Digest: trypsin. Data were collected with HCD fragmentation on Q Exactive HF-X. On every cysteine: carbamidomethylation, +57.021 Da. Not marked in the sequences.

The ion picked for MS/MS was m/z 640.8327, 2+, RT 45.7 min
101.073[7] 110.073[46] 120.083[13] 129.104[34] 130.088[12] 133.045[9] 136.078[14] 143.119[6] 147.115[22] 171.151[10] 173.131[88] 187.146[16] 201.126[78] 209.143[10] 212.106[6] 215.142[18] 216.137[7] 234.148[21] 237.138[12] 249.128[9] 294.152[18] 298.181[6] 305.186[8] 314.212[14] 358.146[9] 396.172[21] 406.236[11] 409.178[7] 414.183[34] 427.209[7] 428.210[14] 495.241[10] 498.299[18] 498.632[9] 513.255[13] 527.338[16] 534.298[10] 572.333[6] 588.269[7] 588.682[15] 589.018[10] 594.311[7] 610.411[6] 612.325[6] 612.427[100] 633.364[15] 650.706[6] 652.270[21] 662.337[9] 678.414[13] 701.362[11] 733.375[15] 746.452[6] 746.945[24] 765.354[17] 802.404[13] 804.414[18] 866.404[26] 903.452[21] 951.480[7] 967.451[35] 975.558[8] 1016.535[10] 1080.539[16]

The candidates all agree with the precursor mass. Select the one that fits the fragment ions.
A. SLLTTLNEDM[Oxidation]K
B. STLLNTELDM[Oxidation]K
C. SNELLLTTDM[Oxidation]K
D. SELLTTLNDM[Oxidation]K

Select A (SLLTTLNEDM[Oxidation]K). Ion matches (b and y): 10 for A, 4 for B, 3 for C and 4 for D.

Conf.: 99%
Fragment ions:
129.104 → y1-H2O
130.088 → y1-NH3
147.115 → y1
173.131 → a2
201.126 → b2
294.152 → y2
314.212 → b3
409.178 → y3
498.299 → b5-H2O
588.269 → y5-CH4SO
652.270 → y5
765.354 → y6
802.404 → y7-CH4SO
866.404 → y7
903.452 → y8-CH4SO
967.451 → y8
1016.535 → y9-CH4SO
1080.539 → y9
Further peaks fit a co-eluting peptide: EFHVVADTGIHARPATLLVQTASK/4 at m/z 641.11, with y2 234.148, y3 305.186, y4 406.236, b3 414.183, b4 513.255, y5 534.298, b5 612.325, y6 633.364, y7 746.452